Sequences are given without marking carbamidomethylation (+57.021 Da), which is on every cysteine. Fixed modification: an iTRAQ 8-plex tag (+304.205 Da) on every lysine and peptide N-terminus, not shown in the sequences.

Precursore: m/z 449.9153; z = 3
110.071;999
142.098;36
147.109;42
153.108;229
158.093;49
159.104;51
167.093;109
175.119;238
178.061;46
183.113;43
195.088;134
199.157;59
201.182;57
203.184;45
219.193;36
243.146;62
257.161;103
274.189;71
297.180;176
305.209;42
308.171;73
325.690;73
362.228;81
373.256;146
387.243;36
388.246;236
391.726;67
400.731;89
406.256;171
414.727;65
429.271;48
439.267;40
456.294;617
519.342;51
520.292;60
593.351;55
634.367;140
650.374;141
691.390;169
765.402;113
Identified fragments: y1 175.12 | y2 274.19 | y3 373.26 | y4 520.29 | b1 406.26 | b2 519.34 | b3 634.37 | b4 691.39 | b5(2+) 414.73 | y1-17 158.09 | y2-17 257.16 | y4-64 456.29 | y5-64 593.35 | y6-64 650.37 | y7-64 765.40 | GH-28 internal 167.09 | GH internal 195.09 | imm(H) 110.07
Call: TLDGHM(+15.99)VVR (0.99)
Mass error: -3.2 ppm
Bonds covered: 8 of 8
Precursor neutral mass: 1346.724 Da
Order not fixed by the main ion series: none

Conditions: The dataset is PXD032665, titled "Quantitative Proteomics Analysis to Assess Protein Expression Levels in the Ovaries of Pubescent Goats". The sample was taken from Capra hircus. enzyme=trypsin. Measured on Q Exactive HF.